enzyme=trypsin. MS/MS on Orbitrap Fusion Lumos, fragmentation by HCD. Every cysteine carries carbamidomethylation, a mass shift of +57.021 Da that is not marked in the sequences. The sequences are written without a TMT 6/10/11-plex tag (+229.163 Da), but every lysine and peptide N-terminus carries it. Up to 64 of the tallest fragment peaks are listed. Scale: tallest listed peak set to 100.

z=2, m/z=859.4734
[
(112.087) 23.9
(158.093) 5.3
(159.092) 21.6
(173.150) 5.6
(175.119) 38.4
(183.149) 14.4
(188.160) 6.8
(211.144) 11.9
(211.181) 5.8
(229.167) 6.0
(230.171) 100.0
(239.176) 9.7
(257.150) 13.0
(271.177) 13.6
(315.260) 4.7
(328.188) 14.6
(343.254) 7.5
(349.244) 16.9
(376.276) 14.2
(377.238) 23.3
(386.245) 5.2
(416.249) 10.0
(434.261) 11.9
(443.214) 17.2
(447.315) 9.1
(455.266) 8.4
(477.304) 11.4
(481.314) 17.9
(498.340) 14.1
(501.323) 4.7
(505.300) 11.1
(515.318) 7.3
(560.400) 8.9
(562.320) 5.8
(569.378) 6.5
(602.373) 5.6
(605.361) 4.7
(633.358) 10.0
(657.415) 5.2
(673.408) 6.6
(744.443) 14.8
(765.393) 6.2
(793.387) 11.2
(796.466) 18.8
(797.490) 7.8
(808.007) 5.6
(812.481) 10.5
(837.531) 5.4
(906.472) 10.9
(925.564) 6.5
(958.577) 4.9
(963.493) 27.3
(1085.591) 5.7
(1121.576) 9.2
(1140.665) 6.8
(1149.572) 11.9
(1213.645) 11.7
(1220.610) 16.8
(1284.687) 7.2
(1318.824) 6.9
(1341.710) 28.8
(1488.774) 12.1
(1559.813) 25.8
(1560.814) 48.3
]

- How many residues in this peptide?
  Length: 14 residues.

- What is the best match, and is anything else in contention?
  FGAGACLGWAPLLR
ID confidence: almost certain

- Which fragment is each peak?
  175.119 y1, 498.340 y4, 569.378 y5, 812.481 y7, 925.564 y8, 1085.591 y9, 1213.645 y11, 1284.687 y12, 1341.710 y13, 377.238 b1, 434.261 b2, 505.300 b3, 562.320 b4, 633.358 b5, 793.387 b6, 906.472 b7, 963.493 b8, 1149.572 b9, 1220.610 b10, 158.093 y1-NH3, 271.177 y2-NH3, 481.314 y4-NH3, 416.249 b2-H2O, 349.244 a1, 477.304 a3, 605.361 a5, 765.393 a6, 1121.576 a9, 183.149 int PL-CO, 211.144 int PL, 112.087 immonium R-NH3, 159.092 immonium W, 230.171 tag ion

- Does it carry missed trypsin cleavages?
  None present.

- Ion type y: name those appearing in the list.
  y1, y4, y5, y7, y8, y9, y11, y12 and y13.

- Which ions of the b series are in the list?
  b1, b2, b3, b4, b5, b6, b7, b8, b9 and b10.